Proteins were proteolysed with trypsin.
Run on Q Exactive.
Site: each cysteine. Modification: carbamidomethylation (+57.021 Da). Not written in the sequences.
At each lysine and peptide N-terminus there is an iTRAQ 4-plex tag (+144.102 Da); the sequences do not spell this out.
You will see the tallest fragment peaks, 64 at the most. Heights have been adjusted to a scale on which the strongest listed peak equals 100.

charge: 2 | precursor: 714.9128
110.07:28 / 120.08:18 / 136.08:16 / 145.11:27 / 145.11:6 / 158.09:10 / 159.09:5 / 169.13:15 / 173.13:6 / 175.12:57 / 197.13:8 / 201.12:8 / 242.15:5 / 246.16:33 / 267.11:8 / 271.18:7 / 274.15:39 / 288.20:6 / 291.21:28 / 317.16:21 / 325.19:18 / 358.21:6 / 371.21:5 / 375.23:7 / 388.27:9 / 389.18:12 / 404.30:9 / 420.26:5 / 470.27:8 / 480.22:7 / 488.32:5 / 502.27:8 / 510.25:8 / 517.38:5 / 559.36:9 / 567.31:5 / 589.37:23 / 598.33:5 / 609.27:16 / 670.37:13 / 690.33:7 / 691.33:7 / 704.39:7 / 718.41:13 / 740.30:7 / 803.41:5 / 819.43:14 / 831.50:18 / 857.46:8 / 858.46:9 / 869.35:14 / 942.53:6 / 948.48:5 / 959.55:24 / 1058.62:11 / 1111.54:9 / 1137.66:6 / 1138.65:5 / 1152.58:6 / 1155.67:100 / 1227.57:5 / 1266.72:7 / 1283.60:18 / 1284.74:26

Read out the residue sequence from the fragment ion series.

Precursor: m/z 714.9128; charge: 2+; neutral mass: 1427.811 Da.

y series, reading in from the C-terminus, initial value water plus a proton (19.018):
y1 175.12: +156.10 = R
y2 288.20: +113.08 = L/I
y3 375.23: +87.03 = S
y4 488.32: +113.09 = L/I
y5 589.37: +101.05 = T
y6 718.41: +129.04 = E
y7 831.50: +113.09 = L/I
y8 959.55: +128.05 = Q
y9 1058.62: +99.07 = V
y10 1155.67: +97.05 = P
From: last y ion; to: whole peptide (MH+); difference: 273.15 = E with the terminal +144.10

From a start of one proton (1.007), the b ions read from the N-terminal end:
b1 274.15: +273.14 = E with the terminal +144.10
b2 371.21: +97.06 = P
b3 470.27: +99.06 = V
b4 598.33: +128.06 = Q

The matched peptide is EPVQLETLSIR, calculated mass 1427.811 Da. Telling L from I takes more than these masses.

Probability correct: 0.99
Assigned peaks: 145.11 = intact tag | 158.09 = y(1)-NH3 | 169.13 = int(PV-CO) | 173.13 = int(LS-CO) | 175.12 = y(1) | 197.13 = int(PV) | 201.12 = int(LS) | 242.15 = int(QL) | 246.16 = a(1) | 271.18 = y(2)-NH3 | 274.15 = b(1) | 288.20 = y(2) | 325.19 = int(PVQ) | 358.21 = y(3)-NH3 | 371.21 = b(2) | 375.23 = y(3) | 470.27 = b(3) | 488.32 = y(4) | 567.31 = int(PVQLE) | 589.37 = y(5) | 598.33 = b(4) | 718.41 = y(6) | 831.50 = y(7) | 942.53 = y(8)-NH3 | 959.55 = y(8) | 1058.62 = y(9) | 1137.66 = y(10)-H2O | 1138.65 = y(10)-NH3 | 1155.67 = y(10)